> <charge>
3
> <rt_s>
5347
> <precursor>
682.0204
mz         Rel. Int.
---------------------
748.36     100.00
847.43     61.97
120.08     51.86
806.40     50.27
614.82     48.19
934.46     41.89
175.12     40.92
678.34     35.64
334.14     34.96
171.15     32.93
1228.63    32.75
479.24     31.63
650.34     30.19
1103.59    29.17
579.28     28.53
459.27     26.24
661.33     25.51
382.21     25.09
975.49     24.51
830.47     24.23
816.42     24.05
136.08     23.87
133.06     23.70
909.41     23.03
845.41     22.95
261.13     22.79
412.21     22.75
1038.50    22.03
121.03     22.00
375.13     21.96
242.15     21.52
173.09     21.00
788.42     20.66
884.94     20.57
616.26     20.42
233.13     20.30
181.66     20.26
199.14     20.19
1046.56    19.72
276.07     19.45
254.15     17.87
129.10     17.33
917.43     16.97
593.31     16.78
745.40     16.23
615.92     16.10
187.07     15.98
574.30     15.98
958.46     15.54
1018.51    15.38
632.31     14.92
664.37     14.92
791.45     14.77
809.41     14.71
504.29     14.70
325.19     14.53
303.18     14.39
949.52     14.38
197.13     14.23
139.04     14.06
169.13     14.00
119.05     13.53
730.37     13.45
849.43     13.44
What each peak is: 175.12 y1 +R, 459.27 y5, 574.30 y6 +D, 661.33 y7 +S, 748.36 y8 +S, 847.43 y9 +V, 975.49 y10 +Q, 1228.63 y13 +PGV, 614.82 y13++, 650.34 y14++ +A, 187.07 b2 +GE, 334.14 b3 +F, 632.31 b7, 958.46 y10-NH3, 479.24 y10-H2O++, 242.15 int. GAI, 254.15 int. PGV, 325.19 int. APGV, 382.21 int. PGVQ, 120.08 immonium F
Best candidate: GEFLGGAIAPGVQVSSDAAAAR [0.99]
Formula: C88H142N26O30; Species: Mycobacterium tuberculosis; Precursor neutral mass: 2043.039 Da; Residues the ladder does not order: G1-E2, L4-A7, P10-V12

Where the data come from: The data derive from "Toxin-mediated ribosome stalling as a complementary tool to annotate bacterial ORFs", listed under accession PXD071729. The sample is from Mycobacterium tuberculosis H37Rv. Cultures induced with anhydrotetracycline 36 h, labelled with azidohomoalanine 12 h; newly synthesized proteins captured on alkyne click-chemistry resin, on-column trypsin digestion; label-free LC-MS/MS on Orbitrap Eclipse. Digestion: trypsin. Data acquired on Orbitrap Eclipse.